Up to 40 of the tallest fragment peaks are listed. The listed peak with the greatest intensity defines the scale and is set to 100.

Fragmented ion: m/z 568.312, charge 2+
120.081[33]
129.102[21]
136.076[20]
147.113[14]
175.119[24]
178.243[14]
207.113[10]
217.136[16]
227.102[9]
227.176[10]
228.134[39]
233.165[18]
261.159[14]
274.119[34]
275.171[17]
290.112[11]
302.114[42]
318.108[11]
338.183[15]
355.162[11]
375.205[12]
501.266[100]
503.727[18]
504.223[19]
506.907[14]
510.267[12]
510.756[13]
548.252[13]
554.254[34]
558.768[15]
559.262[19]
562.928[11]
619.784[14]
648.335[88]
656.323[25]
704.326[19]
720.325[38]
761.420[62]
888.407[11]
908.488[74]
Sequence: AGVFLFPEGAK
How sure: almost certain
Chemical formula: C55H82N12O14; Backbone bonds with an ion: 6 of 10; Neutral mass: 1134.609 Da
Assignments:
  147.11 y1
  275.17 y3
  501.27 y5
  648.34 y6
  761.42 y7
  908.49 y8
  228.13 b3
  375.21 b4
  129.10 y1-18
  227.10 internal-PE
  233.17 internal-FL-28
  261.16 internal-FL
  355.16 internal-PEGA
  120.08 imm(F)

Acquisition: The sample was obtained from Moorella thermoacetica ATCC 39073. Experimental condition: strain: ATCC 39073. Proteins were cut into peptides with trypsin. Mass spectrometer: Orbitrap Fusion Lumos. Fragmentation method: HCD.